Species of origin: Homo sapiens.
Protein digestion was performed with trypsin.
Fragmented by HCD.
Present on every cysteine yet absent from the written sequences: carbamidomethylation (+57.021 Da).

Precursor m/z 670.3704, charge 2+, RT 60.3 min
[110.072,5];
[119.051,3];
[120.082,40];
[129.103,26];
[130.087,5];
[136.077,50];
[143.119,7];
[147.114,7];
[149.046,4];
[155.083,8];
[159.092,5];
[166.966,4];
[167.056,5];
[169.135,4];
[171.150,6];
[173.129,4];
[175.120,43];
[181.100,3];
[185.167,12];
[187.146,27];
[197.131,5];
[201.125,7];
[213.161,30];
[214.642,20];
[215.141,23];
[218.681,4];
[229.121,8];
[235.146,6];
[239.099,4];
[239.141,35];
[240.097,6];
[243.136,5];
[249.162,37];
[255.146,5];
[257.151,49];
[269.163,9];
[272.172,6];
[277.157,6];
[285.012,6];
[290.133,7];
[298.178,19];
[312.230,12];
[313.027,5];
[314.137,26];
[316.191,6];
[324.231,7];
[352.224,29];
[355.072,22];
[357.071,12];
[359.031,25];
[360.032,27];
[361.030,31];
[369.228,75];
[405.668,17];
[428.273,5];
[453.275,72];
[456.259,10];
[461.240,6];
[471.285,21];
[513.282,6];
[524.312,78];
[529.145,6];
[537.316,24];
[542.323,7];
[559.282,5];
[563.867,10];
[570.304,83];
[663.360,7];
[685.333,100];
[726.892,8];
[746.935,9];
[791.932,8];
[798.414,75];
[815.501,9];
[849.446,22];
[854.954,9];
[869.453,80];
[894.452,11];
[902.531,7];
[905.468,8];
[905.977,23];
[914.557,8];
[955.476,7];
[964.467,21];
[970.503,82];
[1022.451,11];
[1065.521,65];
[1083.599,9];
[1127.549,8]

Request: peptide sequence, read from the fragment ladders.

At charge 2+, a precursor m/z of 670.3704 gives a neutral mass of 1338.726 Da.

y ladder (C-terminus first), start = water + proton (19.018):
y1 175.120: +156.102 = R
y2 272.172: +97.052 = P
y3 369.228: +97.056 = P
y4 456.259: +87.031 = S
y5 513.282: +57.023 = G
y6 570.304: +57.022 = G
y7 685.333: +115.029 = D
y8 798.414: +113.081 = L/I
y9 869.453: +71.039 = A
y10 970.503: +101.050 = T
Gap between the last y ion and the whole peptide (MH+): 369.23 = an open gap

b series, N-terminal end first, starting from the mass of a proton (1.007):
b2 257.151: +256.144 = possibly K + Q (order not shown)
b4 471.285: +214.134 = possibly L/I + T (order not shown)
b5 542.323: +71.038 = A

The complement of y 970.503 lies 113.09 from b 257.151: L/I

So far the sequence reads [256.144]LTALDGGSPPR, with masses in place of the unread parts. Mass does not tell L from I, so L stands for either.

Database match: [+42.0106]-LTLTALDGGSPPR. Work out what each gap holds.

256.144 Da is [+42.0106]-LT, whose residues add up to 256.142.
Peptide mass: 1338.714 Da (calculated).

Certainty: confident
Assigned peaks:
175.12  y1
187.15  int TL-CO
197.13  int TL-H2O
201.13  int LD-CO
215.14  int TL
229.12  int LD
239.14  b2-H2O
255.15  y2-NH3
257.15  b2
272.17  y2
298.18  int TLT-H2O
316.19  int TLT
352.22  b3-H2O
369.23  y3
453.28  b4-H2O
456.26  y4
471.29  b4
513.28  y5
524.31  b5-H2O
542.32  b5
570.30  y6
685.33  y7
798.41  y8
869.45  y9
970.50  y10